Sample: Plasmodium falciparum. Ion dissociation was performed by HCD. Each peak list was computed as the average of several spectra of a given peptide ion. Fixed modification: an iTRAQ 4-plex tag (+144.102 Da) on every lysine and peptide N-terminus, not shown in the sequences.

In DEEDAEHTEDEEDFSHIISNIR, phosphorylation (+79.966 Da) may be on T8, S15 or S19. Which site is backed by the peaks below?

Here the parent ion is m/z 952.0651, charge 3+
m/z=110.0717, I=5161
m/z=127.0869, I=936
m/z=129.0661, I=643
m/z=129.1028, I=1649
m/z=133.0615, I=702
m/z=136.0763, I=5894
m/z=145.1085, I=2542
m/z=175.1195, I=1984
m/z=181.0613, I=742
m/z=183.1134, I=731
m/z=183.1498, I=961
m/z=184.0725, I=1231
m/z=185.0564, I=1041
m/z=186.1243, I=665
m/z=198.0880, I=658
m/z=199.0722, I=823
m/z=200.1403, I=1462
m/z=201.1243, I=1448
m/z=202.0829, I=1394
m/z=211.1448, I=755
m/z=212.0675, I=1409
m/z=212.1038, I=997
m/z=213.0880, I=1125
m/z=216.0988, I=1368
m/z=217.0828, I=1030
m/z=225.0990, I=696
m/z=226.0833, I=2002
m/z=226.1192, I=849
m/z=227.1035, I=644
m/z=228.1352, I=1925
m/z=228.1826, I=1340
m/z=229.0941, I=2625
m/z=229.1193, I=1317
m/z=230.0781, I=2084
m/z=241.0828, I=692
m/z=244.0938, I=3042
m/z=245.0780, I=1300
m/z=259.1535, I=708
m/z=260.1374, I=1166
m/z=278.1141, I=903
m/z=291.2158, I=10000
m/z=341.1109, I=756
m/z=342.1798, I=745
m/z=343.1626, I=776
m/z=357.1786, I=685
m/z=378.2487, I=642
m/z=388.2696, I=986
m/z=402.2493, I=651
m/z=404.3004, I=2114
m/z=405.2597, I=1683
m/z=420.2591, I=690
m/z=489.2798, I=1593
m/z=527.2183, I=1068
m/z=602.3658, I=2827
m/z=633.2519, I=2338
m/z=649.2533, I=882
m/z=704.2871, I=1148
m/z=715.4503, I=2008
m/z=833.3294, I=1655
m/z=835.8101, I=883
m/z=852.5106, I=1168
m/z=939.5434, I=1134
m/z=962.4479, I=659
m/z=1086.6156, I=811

Assigned site T8: DEEDAEHT(ph)EDEEDFSHIISNIR. Localization to T8 is in line with y8+ at 939.5434 and y9+ at 1086.6156; localization to S15 is not. Checked against y4+ at 489.2798, y5+ at 602.3658 and y6+ at 715.4503: T8 fits, no fit for S19.

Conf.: confident, 99%
Assigned peaks:
110.07,imm. H
145.11,whole tag
175.12,y1+
260.14,b1+
402.25,y3+
489.28,y4+
527.22,b8-H3PO4++
602.37,y5+
633.25,b4+
649.25,b10-H3PO4++
704.29,b5+
715.45,y6+
833.33,b6+
835.81,b13-H3PO4++
852.51,y7+
939.54,y8+
962.45,y16-H3PO4++
1086.62,y9+